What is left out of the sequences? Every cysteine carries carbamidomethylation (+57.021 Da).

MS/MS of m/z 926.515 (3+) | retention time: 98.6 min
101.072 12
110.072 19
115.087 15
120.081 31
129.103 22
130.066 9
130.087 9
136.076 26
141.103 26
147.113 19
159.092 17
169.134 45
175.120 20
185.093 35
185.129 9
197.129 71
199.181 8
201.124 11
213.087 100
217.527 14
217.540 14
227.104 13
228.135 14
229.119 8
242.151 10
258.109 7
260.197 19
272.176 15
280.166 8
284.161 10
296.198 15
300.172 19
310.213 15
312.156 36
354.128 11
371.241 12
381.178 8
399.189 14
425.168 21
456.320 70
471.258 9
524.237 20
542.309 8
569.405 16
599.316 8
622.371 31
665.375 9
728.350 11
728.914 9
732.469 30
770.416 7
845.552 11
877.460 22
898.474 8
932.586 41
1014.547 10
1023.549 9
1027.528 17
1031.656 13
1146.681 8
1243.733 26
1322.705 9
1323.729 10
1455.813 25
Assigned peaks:
147.113  y1
260.197  y2
456.320  y4
569.405  y5
732.469  y6
845.552  y7
932.586  y8
1031.656  y9
1146.681  y10
1243.733  y11
622.371  y11++
1455.813  y13
300.172  b2
542.309  b3
770.416  b5
898.474  b6
1027.528  b7
1322.705  b10
129.103  y1-H2O
130.087  y1-NH3
1323.729  y22-H2O++
272.176  a2
296.198  int(PVV)
310.213  int(LPV)
312.156  int(VPD)
399.189  int(PDVS)
425.168  int(PDPD)
471.258  int(K[+114.0429]DL)
524.237  int(PDPDV)
599.316  int(K[+114.0429]DLQ)
101.072  imm Q
136.076  imm Y
159.092  imm W
Match: LWK[+114.0429]DLQEPVVPDPDVSIYLPVLK (0.99)
Mods: a diglycine remnant of ubiquitin on K3
Share of listed intensity explained: 51%
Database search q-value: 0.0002
Species: Homo sapiens
Measured neutral mass: 2776.523 Da

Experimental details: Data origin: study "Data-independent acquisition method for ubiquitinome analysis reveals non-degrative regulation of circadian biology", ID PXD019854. Material from Homo sapiens was analysed. Sample conditions: strain: U2OS; material: cells; treatment: MG132 (proteasome inhibitor); dose: 10 µM; time: 4 h; medium: DMEM with 10% fetal bovine serum; extract: diGly (K-ε-GG) antibody enrichment; fraction: pool P1. enzyme=trypsin. Peptides were fragmented with HCD and the spectra were recorded on Q Exactive.